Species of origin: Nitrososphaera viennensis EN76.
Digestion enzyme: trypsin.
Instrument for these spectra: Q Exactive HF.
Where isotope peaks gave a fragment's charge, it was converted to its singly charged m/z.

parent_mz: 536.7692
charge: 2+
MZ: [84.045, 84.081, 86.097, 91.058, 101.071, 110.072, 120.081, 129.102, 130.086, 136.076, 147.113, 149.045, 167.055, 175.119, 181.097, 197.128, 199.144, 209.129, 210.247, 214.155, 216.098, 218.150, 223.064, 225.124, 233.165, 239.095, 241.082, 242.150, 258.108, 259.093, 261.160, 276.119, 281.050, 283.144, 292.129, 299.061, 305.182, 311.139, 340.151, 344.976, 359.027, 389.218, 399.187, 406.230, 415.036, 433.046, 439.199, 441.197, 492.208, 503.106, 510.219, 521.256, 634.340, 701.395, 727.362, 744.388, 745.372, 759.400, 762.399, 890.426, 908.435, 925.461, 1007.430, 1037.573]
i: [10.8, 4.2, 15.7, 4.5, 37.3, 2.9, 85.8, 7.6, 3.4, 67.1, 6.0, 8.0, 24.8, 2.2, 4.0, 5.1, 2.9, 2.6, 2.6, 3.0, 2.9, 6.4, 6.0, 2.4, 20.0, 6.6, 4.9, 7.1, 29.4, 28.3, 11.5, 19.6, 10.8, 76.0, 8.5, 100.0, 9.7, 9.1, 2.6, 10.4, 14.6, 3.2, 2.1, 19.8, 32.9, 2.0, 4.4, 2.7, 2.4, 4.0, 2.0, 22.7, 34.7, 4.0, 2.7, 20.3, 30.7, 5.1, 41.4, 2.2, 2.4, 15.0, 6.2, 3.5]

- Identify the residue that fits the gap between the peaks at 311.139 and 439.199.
  The match is glutamine (Q): gap 128.060, residue mass 128.059.

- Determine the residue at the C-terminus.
  Lysine, symbol K.

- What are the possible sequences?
    FYQIDTSAK | 99%

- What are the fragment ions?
  - y1, 147.113
- y2, 218.150
- y3, 305.182
- y4, 406.230
- y5, 521.256
- y6, 634.340
- y7, 762.399
- y8, 925.461
- b2, 311.139
- b3, 439.199
- y1-H2O, 129.102
- y1-NH3, 130.086
- y7-H2O, 744.388
- y7-NH3, 745.372
- y8-NH3, 908.435
- a2, 283.144
- int(QI-CO), 214.155
- int(QI), 242.150
- int(YQ), 292.129
- imm. Q-NH3, 84.045
- imm. K-NH3, 84.081
- imm. L/I, 86.097
- imm. Q, 101.071
- imm. F, 120.081
- imm. Y, 136.076

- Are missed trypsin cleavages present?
  Zero.

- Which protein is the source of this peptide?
  histidine kinase (NVIE_001570, A0A060HME2), residues 578 to 586.

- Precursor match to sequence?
  The m/z calculates to 536.7691, so the error is +0.2 ppm.

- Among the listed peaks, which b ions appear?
  b2 and b3.